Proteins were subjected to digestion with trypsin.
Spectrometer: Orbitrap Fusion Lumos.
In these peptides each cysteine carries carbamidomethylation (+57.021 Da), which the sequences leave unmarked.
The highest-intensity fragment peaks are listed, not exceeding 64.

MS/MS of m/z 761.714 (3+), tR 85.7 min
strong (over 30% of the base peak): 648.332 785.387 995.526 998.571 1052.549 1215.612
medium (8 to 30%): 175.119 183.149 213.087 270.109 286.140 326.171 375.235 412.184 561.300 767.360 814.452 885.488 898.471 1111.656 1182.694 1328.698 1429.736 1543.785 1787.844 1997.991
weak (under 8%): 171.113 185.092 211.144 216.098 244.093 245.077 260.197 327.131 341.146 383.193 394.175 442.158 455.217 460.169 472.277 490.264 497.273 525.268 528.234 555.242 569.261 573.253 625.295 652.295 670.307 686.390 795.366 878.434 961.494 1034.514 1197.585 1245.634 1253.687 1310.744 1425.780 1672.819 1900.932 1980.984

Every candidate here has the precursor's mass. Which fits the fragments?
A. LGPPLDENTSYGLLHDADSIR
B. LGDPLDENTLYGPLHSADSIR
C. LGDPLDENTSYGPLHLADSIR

Option B. Matches among the b and y ions: 5 for A, 20 for B and 14 for C.

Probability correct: 0.99
Fragment matches: 175.119 [y1] | 375.235 [y3] | 490.264 [y4] | 561.300 [y5] | 648.332 [y6] | 785.387 [y7] | 898.471 [y8] | 995.526 [y9] | 1052.549 [y10] | 1215.612 [y11] | 1328.698 [y12] | 1429.736 [y13] | 1543.785 [y14] | 1672.819 [y15] | 1787.844 [y16] | 1900.932 [y17] | 1997.991 [y18] | 171.113 [b2] | 286.140 [b3] | 383.193 [b4] | 1980.984 [y18-NH3] | 183.149 [internal-PL-CO] | 185.092 [internal-DP-CO] | 211.144 [internal-PL] | 213.087 [internal-DP] | 216.098 [internal-NT] | 244.093 [internal-EN] | 245.077 [internal-DE] | 270.109 [internal-GDP] | 326.171 [internal-DPL] | 455.217 [internal-PLDE] | 460.169 [internal-DENT] | 569.261 [internal-PLDEN] | 670.307 [internal-PLDENT]